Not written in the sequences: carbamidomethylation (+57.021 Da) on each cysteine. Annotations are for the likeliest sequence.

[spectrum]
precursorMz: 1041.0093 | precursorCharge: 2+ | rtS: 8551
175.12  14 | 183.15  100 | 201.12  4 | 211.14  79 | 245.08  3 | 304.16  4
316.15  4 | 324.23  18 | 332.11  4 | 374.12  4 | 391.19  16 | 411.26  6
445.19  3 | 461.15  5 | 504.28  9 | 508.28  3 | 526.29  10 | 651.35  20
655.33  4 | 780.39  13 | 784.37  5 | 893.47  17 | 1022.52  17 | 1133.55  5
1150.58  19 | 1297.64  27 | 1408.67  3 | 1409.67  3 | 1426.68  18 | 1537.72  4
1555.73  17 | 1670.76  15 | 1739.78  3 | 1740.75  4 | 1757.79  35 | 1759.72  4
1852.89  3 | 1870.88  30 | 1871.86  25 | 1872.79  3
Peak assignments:
175.12,y1+ +R
304.16,y2+ +E
391.19,y3+ +S
504.28,y4+ +L
651.35,y5+ +F
780.39,y6+ +E
893.47,y7+ +L
1022.52,y8+ +E
1150.58,y9+ +Q
1297.64,y10+ +F
1426.68,y11+ +E
1555.73,y12+ +E
1670.76,y13+ +D
1757.79,y14+ +S
1870.88,y15+ +L
211.14,b2+ +PI
324.23,b3+ +L
411.26,b4+ +S
526.29,b5+ +D
655.33,b6+ +E
784.37,b7+ +E
1133.55,y9-NH3+
1408.67,y11-H2O+
1409.67,y11-NH3+
1537.72,y12-H2O+
1739.78,y14-H2O+
1740.75,y14-NH3+
508.28,b5-H2O+
183.15,a2+
201.12,LS internal
245.08,DE internal
316.15,LSD internal
332.11,SDE internal
374.12,DEE internal
445.19,LSDE internal
461.15,SDEE internal
ID: PILSDEEFQELEFLSER
Est. probability: 99%
Modifications: none; Error: +1.9 ppm; Share of listed intensity explained: 94%; Bonds covered: 15 of 16; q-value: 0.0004

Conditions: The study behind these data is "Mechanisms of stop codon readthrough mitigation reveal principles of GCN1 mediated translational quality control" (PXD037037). Species in the dataset: Caenorhabditis elegans and Homo sapiens. Protein cleavage by trypsin. Tandem mass spectra were obtained on Q Exactive HF by means of HCD fragmentation.